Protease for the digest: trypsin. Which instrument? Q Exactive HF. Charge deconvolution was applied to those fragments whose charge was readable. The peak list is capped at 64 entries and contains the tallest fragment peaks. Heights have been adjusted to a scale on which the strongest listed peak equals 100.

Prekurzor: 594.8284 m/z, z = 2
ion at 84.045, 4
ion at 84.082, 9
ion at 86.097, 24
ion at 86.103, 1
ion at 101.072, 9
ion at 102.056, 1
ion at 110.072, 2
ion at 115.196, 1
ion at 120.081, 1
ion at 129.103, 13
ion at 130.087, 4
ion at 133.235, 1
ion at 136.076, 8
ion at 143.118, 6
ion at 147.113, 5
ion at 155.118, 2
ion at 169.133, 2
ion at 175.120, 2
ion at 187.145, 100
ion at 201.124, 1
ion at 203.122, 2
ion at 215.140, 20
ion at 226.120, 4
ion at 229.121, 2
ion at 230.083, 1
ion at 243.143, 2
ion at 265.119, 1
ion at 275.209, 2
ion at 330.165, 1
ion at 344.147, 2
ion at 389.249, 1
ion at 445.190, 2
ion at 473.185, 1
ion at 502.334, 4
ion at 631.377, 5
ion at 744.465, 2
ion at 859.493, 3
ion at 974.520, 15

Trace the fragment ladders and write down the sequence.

The precursor at m/z 594.8284, charge 2+, has a neutral mass of 1187.642 Da.

Stepping through the y ions from the C-terminus, beginning from water plus a proton (19.018):
y1 147.113: +128.095 = K
y2 275.209: +128.096 = K
y3 389.249: +114.040 = N
y4 502.334: +113.085 = L/I
y5 631.377: +129.043 = E
y6 744.465: +113.088 = L/I
y7 859.493: +115.028 = D
y8 974.520: +115.027 = D
Step from the final y ion to the whole peptide (MH+): 214.13 = perhaps L/I + T (order unknown)

In the b series, reading runs from the N-terminus and begins at a proton (1.007):
b2 215.140: +214.133 = perhaps L/I + T (order unknown)
b3 330.165: +115.025 = D
b4 445.190: +115.025 = D

Reading, N- to C-terminus: [214.133]DDLELNKK (unresolved stretches are given as masses). Read L as L or I.

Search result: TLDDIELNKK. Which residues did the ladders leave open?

TL weighs 214.132, for the gap of 214.133.
Total: 1187.640 Da calculated, 1187.642 Da from the precursor.

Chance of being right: 99%
Peak assignments: 147.113 -> y1+ +K | 275.209 -> y2+ +K | 389.249 -> y3+ +N | 502.334 -> y4+ +L | 631.377 -> y5+ +E | 744.465 -> y6+ +I | 859.493 -> y7+ +D | 974.520 -> y8+ +D | 215.140 -> b2+ +TL | 330.165 -> b3+ +D | 445.190 -> b4+ +D | 129.103 -> y1-H2O+ | 130.087 -> y1-NH3+ | 187.145 -> a2+ | 201.124 -> int(LD-CO) | 229.121 -> int(LD) | 344.147 -> int(LDD) | 84.045 -> immonium E-H2O | 84.082 -> immonium K-NH3 | 86.097 -> immonium L/I | 102.056 -> immonium E